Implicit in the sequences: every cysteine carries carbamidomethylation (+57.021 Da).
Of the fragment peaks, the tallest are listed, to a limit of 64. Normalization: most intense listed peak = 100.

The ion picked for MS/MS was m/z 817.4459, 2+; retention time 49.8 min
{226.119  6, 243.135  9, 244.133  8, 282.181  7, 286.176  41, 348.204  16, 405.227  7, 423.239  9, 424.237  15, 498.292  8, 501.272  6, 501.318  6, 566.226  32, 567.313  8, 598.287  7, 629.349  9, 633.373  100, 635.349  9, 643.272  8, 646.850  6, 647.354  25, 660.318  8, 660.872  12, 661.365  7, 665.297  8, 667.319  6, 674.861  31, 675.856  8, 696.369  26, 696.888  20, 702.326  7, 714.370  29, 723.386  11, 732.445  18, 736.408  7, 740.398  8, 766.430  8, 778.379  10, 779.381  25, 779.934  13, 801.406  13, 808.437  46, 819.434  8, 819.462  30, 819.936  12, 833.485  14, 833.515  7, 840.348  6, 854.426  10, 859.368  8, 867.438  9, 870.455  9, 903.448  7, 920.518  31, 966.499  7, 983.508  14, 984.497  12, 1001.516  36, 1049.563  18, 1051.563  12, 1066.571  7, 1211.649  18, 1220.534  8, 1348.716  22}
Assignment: EIVDKESTVPIHPLG
Assignment confidence: near certain
Formula: C73H120N18O24
Theoretical neutral mass: 1632.8723 Da
Precursor error: +3.0 ppm
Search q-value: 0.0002
Order taken from the database: E1-I2, D4-K5, P10-I11
Fragment matches: b2 243.135 | y3 286.176 | int PIH 348.204 | y4-H2O 405.227 | y4 423.239 | b5-H2O 567.313 | y6 633.373 | y12²⁺ 646.850 | b12²⁺ 674.861 | y13²⁺ 696.369 | b6 714.370 | b13²⁺ 723.386 | y7 732.445 | b14²⁺ 779.934 | b7 801.406 | p-H2O²⁺ 808.437 | y8 833.485 | y9 920.518 | b9-H2O 983.508 | b9-NH3 984.497 | b9 1001.516 | y10 1049.563 | b11 1211.649 | b12 1348.716

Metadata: Taxon: Adineta vaga. Experimental condition: material: whole animal soluble protein extract. Enzyme: trypsin. For these measurements the instrument was timsTOF Pro.